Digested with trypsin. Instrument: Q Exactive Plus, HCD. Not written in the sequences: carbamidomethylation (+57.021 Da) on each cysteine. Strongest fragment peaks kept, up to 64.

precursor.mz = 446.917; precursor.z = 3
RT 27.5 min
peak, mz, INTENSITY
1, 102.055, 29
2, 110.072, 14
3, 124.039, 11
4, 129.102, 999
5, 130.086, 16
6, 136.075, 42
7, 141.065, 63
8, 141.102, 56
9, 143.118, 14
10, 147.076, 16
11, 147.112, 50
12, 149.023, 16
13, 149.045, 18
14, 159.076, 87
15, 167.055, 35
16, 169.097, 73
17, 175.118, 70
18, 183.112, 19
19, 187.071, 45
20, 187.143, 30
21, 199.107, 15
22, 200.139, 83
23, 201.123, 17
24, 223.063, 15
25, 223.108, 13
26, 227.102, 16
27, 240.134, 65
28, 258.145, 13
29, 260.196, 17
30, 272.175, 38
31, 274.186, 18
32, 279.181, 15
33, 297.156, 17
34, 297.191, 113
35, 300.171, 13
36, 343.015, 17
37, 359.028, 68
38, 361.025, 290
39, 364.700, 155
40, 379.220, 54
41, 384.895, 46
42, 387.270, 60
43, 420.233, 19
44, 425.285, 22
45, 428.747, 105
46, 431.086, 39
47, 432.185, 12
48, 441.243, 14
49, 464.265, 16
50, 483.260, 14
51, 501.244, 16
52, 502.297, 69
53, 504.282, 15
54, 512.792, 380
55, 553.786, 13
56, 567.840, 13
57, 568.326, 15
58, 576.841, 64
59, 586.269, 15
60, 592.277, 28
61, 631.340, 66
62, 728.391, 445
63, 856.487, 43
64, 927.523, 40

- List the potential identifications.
  GEKPAKPEDLVR [very strong, 99%]

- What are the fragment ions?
  175.118 = y1 +R, 274.186 = y2 +V, 387.270 = y3 +L, 502.297 = y4 +D, 631.340 = y5 +E, 728.391 = y6 +P, 364.700 = y6^2, 856.487 = y7 +K, 428.747 = y7^2, 927.523 = y8 +A, 464.265 = y8^2, 512.792 = y9^2 +P, 576.841 = y10^2 +K, 384.895 = y10^3, 187.071 = b2 +GE, 420.233 = y7-NH3^2, 504.282 = y9-NH3^2, 567.840 = y10-H2O^2, 568.326 = y10-NH3^2, 297.156 = b3-H2O, 159.076 = a2, 441.243 = p-NH3^3, 141.102 = int. PA-CO, 169.097 = int. PA, 199.107 = int. PE-CO, 200.139 = int. AK, 227.102 = int. PE, 240.134 = int. EK-H2O, 258.145 = int. EK, 297.191 = int. KPA, 425.285 = int. KPAK, 102.055 = E immonium